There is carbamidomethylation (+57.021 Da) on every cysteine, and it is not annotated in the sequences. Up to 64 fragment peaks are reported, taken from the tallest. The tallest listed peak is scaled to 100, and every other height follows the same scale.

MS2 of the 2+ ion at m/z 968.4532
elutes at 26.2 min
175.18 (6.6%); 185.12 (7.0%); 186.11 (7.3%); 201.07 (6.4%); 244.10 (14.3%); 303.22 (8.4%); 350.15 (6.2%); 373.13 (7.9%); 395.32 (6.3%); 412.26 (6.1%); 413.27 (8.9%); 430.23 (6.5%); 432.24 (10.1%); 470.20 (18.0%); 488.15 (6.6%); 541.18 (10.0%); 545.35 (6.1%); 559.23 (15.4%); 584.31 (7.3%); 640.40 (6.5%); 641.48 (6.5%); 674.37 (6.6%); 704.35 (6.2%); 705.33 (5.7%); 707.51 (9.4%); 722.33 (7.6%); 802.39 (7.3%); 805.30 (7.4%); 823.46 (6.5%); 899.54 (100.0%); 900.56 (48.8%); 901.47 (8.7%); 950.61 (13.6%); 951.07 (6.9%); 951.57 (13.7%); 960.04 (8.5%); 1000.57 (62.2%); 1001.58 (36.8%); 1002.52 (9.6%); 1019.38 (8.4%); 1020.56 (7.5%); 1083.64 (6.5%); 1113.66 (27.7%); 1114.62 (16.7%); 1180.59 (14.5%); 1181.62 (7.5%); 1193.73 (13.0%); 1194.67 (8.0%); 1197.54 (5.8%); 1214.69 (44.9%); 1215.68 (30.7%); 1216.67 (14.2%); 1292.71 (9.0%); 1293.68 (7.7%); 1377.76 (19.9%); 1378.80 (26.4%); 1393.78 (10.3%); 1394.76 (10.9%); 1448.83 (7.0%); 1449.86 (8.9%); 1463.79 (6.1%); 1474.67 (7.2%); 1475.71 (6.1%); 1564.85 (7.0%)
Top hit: DGAEDAYTLTPQEIEQR
Conf.: 0.99
Mods: none
Chemical formula: C81H126N22O33
Monoisotopic mass: 1934.8858 Da
Share of listed intensity explained: 63%
Bond coverage: 14 of 16
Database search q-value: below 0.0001
Protein: Radical SAM domain protein (Nmar_0742, A9A4E9)
Location: 81-97
Fragment matches:
175.18,y1
303.22,y2
432.24,y3
545.35,y4
674.37,y5
802.39,y6
899.54,y7
1000.57,y8
1113.66,y9
1214.69,y10
1377.76,y11
1448.83,y12
244.10,b3
373.13,b4
488.15,b5
559.23,b6
722.33,b7
823.46,b8
470.20,b5-H2O
541.18,b6-H2O
704.35,b7-H2O
805.30,b8-H2O
1019.38,b10-H2O
900.56,y7 isotope
1001.58,y8 isotope
1114.62,y9 isotope
1215.68,y10 isotope

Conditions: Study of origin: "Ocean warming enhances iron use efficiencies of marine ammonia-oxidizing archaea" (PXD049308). Biological source: Nitrosopumilus maritimus SCM1. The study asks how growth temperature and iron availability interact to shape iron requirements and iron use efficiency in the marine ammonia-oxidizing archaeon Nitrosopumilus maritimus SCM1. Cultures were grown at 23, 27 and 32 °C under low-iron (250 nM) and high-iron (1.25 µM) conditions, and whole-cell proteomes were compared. The sample: strain: SCM1; material: whole cells; medium: trace metal clean medium with 1 mM ammonia. Digestion: trypsin. MS/MS acquired on Orbitrap Fusion. Fragment tolerance: 0.5 m/z.